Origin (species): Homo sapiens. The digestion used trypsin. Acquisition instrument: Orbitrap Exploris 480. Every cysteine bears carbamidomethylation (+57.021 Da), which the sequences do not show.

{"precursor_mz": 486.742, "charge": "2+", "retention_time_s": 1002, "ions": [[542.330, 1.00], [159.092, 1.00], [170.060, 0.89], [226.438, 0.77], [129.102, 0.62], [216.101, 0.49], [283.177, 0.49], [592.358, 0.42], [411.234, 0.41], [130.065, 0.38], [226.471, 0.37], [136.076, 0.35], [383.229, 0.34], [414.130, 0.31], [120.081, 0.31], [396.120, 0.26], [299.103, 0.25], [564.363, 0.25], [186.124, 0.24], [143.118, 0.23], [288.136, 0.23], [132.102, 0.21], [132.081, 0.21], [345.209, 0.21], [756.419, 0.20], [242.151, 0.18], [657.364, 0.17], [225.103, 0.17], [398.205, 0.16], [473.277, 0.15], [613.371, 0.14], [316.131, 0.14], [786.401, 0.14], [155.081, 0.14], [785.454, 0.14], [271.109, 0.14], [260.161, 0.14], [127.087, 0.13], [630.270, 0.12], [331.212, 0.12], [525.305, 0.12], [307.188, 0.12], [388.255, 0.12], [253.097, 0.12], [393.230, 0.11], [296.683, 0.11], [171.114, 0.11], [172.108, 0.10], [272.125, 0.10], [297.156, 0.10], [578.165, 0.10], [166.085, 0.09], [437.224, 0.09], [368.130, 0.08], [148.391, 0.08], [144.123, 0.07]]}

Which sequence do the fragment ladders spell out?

The precursor appears at m/z 486.742 with charge 2+; its neutral mass is 971.469 Da.

y series | from C-terminus | start H2O + H+ (19.018):
y1 132.102: +113.084 = L/I
y2 260.161: +128.059 = Q
y3 388.255: +128.094 = K
y5 542.330: +154.075 = a gap that may be G + P (this step gives no order)
y6 657.364: +115.034 = D
y7 786.401: +129.037 = E
Final y -> MH+: 186.08 = W

What the steps support is WED<gap 154.075>KQL; they leave the rest open. Read L as L or I.

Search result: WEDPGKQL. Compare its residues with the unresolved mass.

PG accounts for the 154.075 gap (calc. 154.074).
Peptide mass: 971.471 Da (calculated).

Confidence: very strong
Fragment ions:
132.102,y1
260.161,y2
388.255,y3
542.330,y5
657.364,y6
786.401,y7
316.131,b2
242.151,y2-H2O
525.305,y5-NH3
288.136,a2
283.177,int PGK
398.205,int DPGK
411.234,int PGKQ
159.092,immonium W